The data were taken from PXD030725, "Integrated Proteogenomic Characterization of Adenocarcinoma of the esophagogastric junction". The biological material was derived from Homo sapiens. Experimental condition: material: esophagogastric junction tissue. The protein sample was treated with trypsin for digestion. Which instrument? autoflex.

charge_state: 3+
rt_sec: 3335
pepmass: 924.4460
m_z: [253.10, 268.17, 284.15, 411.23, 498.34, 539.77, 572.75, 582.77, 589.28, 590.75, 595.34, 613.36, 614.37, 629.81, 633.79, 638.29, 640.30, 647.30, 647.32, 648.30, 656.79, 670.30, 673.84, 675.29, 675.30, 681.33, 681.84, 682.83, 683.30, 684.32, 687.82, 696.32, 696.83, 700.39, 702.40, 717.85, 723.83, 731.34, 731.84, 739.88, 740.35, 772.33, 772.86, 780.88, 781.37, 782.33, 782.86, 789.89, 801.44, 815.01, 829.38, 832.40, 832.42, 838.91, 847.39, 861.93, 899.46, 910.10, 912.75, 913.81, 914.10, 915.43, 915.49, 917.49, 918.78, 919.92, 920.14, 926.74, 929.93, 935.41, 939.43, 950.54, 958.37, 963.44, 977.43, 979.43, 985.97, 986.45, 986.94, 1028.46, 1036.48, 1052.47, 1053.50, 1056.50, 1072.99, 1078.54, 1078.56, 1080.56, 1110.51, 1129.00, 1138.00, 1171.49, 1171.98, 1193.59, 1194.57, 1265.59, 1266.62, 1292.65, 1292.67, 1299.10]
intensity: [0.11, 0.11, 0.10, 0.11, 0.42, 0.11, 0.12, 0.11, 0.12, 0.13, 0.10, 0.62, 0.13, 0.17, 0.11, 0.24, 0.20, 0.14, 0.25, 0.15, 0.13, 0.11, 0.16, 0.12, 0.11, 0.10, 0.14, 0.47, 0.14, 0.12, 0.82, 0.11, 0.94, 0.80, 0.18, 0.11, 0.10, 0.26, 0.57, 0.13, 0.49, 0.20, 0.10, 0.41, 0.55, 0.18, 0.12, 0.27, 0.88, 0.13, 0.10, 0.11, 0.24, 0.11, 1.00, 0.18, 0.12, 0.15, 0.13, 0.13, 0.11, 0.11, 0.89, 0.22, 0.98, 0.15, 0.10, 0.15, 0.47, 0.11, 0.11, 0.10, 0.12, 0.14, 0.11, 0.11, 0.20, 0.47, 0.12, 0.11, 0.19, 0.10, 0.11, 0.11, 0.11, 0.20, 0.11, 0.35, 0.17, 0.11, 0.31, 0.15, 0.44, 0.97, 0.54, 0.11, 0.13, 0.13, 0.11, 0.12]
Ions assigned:
ion	m/z
y4	498.34
y9++	539.77
y5	613.36
b12-H2O++	638.29
b12++	647.30
y12-H2O++	681.33
y12-NH3++	681.84
b13-H2O++	687.82
b6	696.32
b13++	696.83
y6	700.39
b14-H2O++	731.34
b14-NH3++	731.84
y13++	739.88
b14++	740.35
b15-H2O++	780.88
b15-NH3++	781.37
b15++	789.89
y7	801.44
b16++	847.39
y8	915.49
p-NH3+++	918.78
b17-H2O++	919.92
b18-NH3++	977.43
b18++	985.97
b19++	1036.48
b9	1052.47
y9	1078.56
b21-NH3++	1129.00
y10	1193.59
y23++	1265.59
y11	1292.65
b24++	1299.10
Peptide: IQGMEHLENGPSVSVDYNTSDPLIR, probability 99%
Modified residues: none
Explained intensity: 54%
Bond coverage: 14 of 24
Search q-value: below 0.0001
Protein match: Tensin-1 (TNS1, Q9HBL0)
Residues: 436-460
Species: Homo sapiens